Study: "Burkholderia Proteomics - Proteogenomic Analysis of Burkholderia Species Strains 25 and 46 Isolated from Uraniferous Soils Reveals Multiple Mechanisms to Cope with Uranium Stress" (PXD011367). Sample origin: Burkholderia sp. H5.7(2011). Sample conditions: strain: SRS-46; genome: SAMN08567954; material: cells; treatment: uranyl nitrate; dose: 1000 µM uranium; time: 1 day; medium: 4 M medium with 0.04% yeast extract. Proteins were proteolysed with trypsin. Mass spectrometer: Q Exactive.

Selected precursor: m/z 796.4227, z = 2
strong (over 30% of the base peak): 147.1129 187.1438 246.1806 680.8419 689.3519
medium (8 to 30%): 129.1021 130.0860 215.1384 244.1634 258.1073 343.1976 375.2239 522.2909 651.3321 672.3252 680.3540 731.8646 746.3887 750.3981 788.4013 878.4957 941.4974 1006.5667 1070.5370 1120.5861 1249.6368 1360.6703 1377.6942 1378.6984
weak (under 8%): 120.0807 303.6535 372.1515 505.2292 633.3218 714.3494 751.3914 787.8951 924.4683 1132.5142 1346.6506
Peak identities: y1 147.1129, y2 246.1806, y3 375.2239, y4 522.2909, y5 651.3321, y6 750.3981, y7 878.4957, y8 1006.5667, y9 1120.5861, y10 1249.6368, y11 1377.6942, y11++ 689.3519, b2 215.1384, b3 343.1976, b6 714.3494, b8 941.4974, b9 1070.5370, b11 1346.6506, y1-H2O 129.1021, y1-NH3 130.0860, y5-H2O 633.3218, y11-NH3 1360.6703, y11-H2O++ 680.3540, y11-NH3++ 680.8419, b8-NH3 924.4683, a2 187.1438, prec-NH3++ 787.8951, int QE 258.1073, int QEN 372.1515, int VEFE 505.2292, immonium F 120.0807, y11 isotope 1378.6984
Proposed peptide: TLQENQKVEFEVK
Conf.: very strong, 99%
Calculated monoisotopic mass: 1590.8253 Da
Explained intensity: 89%
Cleavages seen: 11 of 12
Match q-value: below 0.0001
Precursor neutral mass: 1590.831 Da